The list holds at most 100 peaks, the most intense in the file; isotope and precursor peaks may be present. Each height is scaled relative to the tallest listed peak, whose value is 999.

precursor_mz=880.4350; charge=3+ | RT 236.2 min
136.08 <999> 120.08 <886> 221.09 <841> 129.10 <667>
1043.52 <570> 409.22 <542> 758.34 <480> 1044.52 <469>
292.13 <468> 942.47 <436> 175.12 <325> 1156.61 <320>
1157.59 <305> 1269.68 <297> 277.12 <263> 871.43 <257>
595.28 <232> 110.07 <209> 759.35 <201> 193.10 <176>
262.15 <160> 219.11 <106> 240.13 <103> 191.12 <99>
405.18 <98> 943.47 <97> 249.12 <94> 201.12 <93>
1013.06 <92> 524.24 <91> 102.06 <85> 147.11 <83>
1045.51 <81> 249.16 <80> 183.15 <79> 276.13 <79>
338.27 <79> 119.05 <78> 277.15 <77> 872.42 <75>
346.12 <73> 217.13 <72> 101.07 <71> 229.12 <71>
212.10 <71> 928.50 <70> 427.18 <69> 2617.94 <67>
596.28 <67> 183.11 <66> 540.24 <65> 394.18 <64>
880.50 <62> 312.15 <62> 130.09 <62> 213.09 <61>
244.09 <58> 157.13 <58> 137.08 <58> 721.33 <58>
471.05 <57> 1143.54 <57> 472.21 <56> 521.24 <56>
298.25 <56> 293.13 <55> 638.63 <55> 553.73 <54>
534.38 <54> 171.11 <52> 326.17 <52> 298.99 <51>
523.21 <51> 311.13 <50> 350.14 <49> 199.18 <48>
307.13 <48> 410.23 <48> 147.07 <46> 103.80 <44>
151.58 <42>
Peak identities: 175.12 = y1, 409.22 = y3, 524.24 = y4, 595.28 = y5, 758.34 = y6, 871.43 = y7, 942.47 = y8, 1043.52 = y9, 1156.61 = y10, 1269.68 = y11, 221.09 = b2, 292.13 = b3, 193.10 = a2, 183.11 = int(VT-H2O), 191.12 = int(AF-CO), 201.12 = int(VT), 219.11 = int(AF), 229.12 = int(EV), 249.12 = int(FE-CO), 249.16 = int(IY-CO), 276.13 = int(GAF), 277.12 = int(FE), 277.15 = int(IY), 346.12 = int(TED), 350.14 = int(YAD), 405.18 = int(GAFE), 102.06 = imm E, 120.08 = imm F, 136.08 = imm Y, 137.08 = imm Y isotope, 293.13 = b3 isotope, 596.28 = y5 isotope, 759.35 = y6 isotope, 872.42 = y7 isotope, 943.47 = y8 isotope, 1044.52 = y9 isotope
What it could be:
1. YGAFEVTEDTEKLITAIYADYAR [99%]
Formula: C120H179N27O40
Calculated monoisotopic mass: 2638.2803 Da
Precursor error: +1.1 ppm
Intensity explained: 70%
Bonds covered: 12 of 22
Protein: WD repeat-containing protein 11 (WDR11, Q9BZH6)
Location: 1163-1185

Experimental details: Sample source (organism): Homo sapiens. Sample conditions: material: primary fibroblasts; treatment: interleukin 1-beta; extract: cytoplasmic fraction; method: Q Exactive, data-dependent, label-free. Cleaved with trypsin. Method used for fragmentation: HCD.